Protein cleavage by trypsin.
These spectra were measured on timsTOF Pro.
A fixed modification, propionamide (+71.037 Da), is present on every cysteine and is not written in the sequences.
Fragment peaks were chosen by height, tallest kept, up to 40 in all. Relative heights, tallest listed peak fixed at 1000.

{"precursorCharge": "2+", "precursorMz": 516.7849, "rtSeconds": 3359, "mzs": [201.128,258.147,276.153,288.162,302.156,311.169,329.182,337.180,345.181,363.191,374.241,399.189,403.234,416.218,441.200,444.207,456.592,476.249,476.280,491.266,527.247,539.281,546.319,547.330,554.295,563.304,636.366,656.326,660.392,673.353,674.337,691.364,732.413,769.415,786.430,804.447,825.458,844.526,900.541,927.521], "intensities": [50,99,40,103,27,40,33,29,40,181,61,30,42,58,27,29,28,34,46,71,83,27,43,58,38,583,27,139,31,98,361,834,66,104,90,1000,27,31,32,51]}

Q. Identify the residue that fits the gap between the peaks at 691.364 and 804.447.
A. A residue mass of 113.084, that of leucine or isoleucine (L/I), matches the observed gap of 113.083.

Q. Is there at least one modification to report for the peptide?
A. None.

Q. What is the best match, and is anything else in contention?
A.
* DLLQSLSEK	0.99

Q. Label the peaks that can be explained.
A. {"y2": 276.153, "y3": 363.191, "y4": 476.280, "y5": 563.304, "y6": 691.364, "y7": 804.447, "y2-H2O": 258.147, "y3-H2O": 345.181, "y6-H2O": 673.353, "y6-NH3": 674.337, "y6-H2O 2+": 337.180, "y7-H2O": 786.430, "b5-H2O": 539.281, "internal LQS-H2O": 311.169, "internal LQS": 329.182, "internal QSLS": 416.218}

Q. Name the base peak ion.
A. The m/z 804.447 peak is y7, meaning the last 7 residues (LQSLSEK), charge 1+.

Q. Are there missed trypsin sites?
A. Missed cleavages: none.

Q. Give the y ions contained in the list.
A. y2, y3, y4, y5, y6 and y7.

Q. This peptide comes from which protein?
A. Regulator of G-protein signaling 20 (RGS20, O76081), residues 376 to 384.